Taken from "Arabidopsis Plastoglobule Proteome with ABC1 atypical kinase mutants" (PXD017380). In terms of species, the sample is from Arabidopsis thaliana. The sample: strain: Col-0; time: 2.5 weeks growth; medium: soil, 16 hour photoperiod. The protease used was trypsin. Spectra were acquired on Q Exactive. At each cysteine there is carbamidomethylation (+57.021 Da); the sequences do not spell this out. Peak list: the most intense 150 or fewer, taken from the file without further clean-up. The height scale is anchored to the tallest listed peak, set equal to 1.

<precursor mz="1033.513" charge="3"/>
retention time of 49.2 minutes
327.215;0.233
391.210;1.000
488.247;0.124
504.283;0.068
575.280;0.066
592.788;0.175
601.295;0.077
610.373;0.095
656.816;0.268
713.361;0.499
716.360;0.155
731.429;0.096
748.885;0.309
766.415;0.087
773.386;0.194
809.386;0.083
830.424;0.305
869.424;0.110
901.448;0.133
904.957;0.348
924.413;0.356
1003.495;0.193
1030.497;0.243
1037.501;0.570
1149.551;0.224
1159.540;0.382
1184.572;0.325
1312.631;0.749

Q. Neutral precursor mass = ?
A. Mass (neutral) 3097.517 Da, computed as (m/z − 1.00728) × 3.

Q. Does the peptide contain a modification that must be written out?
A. Yes, report oxidation on M28.

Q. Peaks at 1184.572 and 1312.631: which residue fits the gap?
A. The residue mass of glutamine (Q) is 128.059, which matches the gap of 128.059.

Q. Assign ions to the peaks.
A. 391.210 y3 +PM(ox)K, 504.283 y4 +I, 716.360 y6 +PD, 773.386 y7 +G, 830.424 y8 +G, 901.448 y9 +A, 1030.497 y10 +E, 1159.540 y11 +E, 488.247 b4, 575.280 b5 +S, 809.386 b7 +YA, 924.413 b8 +D, 1037.501 b9 +L, 1184.572 b10 +F, 1312.631 b11 +Q, 601.295 y5-H2O, 766.415 y8-CH4SO

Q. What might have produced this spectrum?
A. YPNISYADLFQLASATAIEEAGGPDIPM(ox)K, 0.98